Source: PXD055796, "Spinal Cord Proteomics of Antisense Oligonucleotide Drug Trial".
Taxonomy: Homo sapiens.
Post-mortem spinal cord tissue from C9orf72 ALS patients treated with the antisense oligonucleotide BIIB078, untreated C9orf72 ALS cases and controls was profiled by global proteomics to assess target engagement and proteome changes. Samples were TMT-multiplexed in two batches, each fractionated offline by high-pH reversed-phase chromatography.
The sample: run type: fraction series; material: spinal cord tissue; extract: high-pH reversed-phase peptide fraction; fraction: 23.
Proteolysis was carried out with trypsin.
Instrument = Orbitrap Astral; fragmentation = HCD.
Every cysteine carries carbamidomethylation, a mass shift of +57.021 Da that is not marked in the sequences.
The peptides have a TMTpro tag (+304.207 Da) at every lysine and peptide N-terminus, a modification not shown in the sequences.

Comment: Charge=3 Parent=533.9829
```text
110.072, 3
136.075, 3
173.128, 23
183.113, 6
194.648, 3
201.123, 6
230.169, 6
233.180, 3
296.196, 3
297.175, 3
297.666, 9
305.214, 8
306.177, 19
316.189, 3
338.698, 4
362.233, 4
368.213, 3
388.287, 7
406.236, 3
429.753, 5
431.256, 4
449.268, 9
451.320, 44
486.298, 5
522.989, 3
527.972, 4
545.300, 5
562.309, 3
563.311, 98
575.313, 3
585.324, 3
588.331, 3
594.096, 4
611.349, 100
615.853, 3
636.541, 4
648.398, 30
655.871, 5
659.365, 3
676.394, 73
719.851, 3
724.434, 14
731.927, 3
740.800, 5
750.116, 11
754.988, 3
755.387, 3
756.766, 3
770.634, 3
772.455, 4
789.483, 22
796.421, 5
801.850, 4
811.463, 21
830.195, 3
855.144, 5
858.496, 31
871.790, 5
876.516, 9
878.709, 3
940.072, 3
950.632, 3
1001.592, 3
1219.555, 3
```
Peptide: GSNLLSICK
Certainty: 0.99
PTMs: only the fixed ones
Calculated mass: 1598.9311 Da
Explained intensity: 78%
Bonds covered: 8 of 8
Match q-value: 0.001
Measured neutral mass: 1598.927 Da
Annotated peaks:
```text
110.072, 3 (unassigned)
136.075, 3 (unassigned)
173.128, 23 (internal LS-28)
183.113, 6 (internal LS-18)
194.648, 3 (unassigned)
201.123, 6 (internal LS)
230.169, 6 (unassigned)
233.180, 3 (unassigned)
296.196, 3 (unassigned)
297.175, 3 (unassigned)
297.666, 9 (y2-17^2)
305.214, 8 (tag ion)
306.177, 19 (y2^2)
316.189, 3 (unassigned)
338.698, 4 (unassigned)
362.233, 4 (b1)
368.213, 3 (unassigned)
388.287, 7 (unassigned)
406.236, 3 (y4^2)
429.753, 5 (unassigned)
431.256, 4 (b2-18)
449.268, 9 (b2)
451.320, 44 (y1)
486.298, 5 (unassigned)
522.989, 3 (unassigned)
527.972, 4 (unassigned)
545.300, 5 (b3-18)
562.309, 3 (unassigned)
563.311, 98 (b3)
575.313, 3 (unassigned)
585.324, 3 (unassigned)
588.331, 3 (unassigned)
594.096, 4 (unassigned)
611.349, 100 (y2)
615.853, 3 (unassigned)
636.541, 4 (unassigned)
648.398, 30 (a4)
655.871, 5 (unassigned)
659.365, 3 (b4-17)
676.394, 73 (b4)
719.851, 3 (unassigned)
724.434, 14 (y3)
731.927, 3 (unassigned)
740.800, 5 (unassigned)
750.116, 11 (unassigned)
754.988, 3 (unassigned)
755.387, 3 (unassigned)
756.766, 3 (unassigned)
770.634, 3 (unassigned)
772.455, 4 (b5-17)
789.483, 22 (b5)
796.421, 5 (unassigned)
801.850, 4 (unassigned)
811.463, 21 (y4)
830.195, 3 (unassigned)
855.144, 5 (unassigned)
858.496, 31 (b6-18)
871.790, 5 (unassigned)
876.516, 9 (b6)
878.709, 3 (unassigned)
940.072, 3 (unassigned)
950.632, 3 (unassigned)
1001.592, 3 (unassigned)
1219.555, 3 (unassigned)
```